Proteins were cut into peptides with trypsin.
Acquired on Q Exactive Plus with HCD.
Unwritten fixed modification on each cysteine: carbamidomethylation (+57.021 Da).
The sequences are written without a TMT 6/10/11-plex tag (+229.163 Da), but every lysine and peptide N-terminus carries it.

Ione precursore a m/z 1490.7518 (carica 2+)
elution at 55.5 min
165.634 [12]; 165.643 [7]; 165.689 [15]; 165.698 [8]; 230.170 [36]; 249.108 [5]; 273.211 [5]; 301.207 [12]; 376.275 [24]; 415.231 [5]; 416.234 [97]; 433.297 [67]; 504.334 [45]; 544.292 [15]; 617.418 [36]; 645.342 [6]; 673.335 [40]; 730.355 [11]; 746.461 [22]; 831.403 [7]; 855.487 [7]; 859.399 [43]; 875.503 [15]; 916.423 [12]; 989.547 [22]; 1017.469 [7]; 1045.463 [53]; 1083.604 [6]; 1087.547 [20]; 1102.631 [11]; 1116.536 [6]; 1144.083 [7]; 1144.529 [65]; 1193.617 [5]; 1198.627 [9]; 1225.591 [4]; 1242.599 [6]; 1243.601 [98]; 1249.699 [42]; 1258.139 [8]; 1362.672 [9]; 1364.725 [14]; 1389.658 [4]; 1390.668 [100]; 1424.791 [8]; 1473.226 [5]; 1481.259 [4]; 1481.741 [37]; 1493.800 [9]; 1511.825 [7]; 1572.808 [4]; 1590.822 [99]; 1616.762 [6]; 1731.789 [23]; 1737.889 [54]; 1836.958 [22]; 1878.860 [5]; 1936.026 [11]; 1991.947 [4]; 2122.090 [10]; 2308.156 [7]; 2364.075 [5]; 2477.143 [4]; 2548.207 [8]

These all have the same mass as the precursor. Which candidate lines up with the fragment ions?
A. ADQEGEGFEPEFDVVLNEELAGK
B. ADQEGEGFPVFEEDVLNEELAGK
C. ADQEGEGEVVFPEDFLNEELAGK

Candidate C, ADQEGEGEVVFPEDFLNEELAGK. In terms of matched b and y ions, the counts are 22 for A, 22 for B and 34 for C.

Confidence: confident
Interpreted peaks: 1390.668 b11 | 1590.822 y12 | 1243.601 b10 | 416.234 b2 | 433.297 y2 | 1144.529 b9 | 1737.889 y13 | 1045.463 b8 | 504.334 y3 | 859.399 b6 | 1249.699 y9 | 673.335 b4 | 1481.741 parent-H2O++ | 230.170 whole tag | 617.418 y4 | 376.275 y1 | 1731.789 b14 | 746.461 y5 | 1836.958 y14 | 989.547 y7 | 875.503 y6 | 544.292 b3 | 1364.725 y10 | 916.423 b7 | 301.207 b1 | 730.355 b5 | 1102.631 y8 | 1936.026 y15 | 2122.090 y17 | 1362.672 a11 | 2548.207 b21 | 1017.469 a8 | 831.403 a6 | 2308.156 y19 | 1616.762 b13 | 1116.536 a9 | 645.342 a4 | 2364.075 b19 | 273.211 a1 | 1878.860 b15 | 1991.947 b16 | 1572.808 y12-H2O | 2477.143 b20 | 1225.591 b10-H2O